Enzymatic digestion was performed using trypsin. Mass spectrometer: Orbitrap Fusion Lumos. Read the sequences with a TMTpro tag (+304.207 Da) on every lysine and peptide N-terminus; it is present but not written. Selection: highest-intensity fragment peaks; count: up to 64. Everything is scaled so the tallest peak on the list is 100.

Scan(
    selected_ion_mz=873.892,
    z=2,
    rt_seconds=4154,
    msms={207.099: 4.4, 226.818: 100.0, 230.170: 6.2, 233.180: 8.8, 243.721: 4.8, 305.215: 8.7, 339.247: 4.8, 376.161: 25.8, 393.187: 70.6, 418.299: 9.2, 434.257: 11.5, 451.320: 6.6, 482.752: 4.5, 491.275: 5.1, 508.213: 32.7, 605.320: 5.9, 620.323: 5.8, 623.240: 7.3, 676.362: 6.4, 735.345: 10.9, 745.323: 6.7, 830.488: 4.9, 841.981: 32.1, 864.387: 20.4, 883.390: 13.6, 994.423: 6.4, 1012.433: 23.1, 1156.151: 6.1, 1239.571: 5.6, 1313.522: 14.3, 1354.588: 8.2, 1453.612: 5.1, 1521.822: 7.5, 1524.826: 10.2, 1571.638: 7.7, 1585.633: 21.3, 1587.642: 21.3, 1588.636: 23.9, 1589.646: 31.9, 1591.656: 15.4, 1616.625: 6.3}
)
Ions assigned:
m/z 305.215: intact tag
m/z 376.161: y2-NH3
m/z 393.187: y2
m/z 434.257: b1
m/z 491.275: b2
m/z 508.213: y3
m/z 620.323: b3
m/z 623.240: y4
m/z 735.345: b4
m/z 864.387: b5
m/z 883.390: y6
m/z 994.423: y7-H2O
m/z 1012.433: y7
m/z 1239.571: b8
m/z 1313.522: y10
m/z 1354.588: b9
Interpretation: EGEDEFLDDW(diox)R, 90%
Chemical formula: C69[13C]7H108N16[15N]2O29
Calculated monoisotopic mass: 1745.7705 Da
Observed mass: 1745.769 Da